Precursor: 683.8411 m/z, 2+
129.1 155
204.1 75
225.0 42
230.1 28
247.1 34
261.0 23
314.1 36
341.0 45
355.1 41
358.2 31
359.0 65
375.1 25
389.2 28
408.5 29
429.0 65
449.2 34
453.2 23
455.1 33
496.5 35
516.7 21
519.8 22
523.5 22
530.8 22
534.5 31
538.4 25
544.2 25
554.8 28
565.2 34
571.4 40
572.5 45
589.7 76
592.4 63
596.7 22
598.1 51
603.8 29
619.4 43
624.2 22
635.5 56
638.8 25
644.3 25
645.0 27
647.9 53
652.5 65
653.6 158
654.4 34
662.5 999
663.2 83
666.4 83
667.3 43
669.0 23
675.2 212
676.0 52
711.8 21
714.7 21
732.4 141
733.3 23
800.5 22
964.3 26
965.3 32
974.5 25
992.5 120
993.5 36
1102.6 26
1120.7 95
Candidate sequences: none found
Precursor neutral mass: 1365.668 Da

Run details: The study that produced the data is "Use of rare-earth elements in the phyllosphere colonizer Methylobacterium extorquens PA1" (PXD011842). Source species: Methylorubrum extorquens PA1. The sample: strain: PA1; material: bacterial cells. The proteins had been digested by trypsin. Spectra were acquired by HCD fragmentation; the instrument was Orbitrap Fusion. Low-resolution MS/MS; allow 0.5 m/z on fragment masses.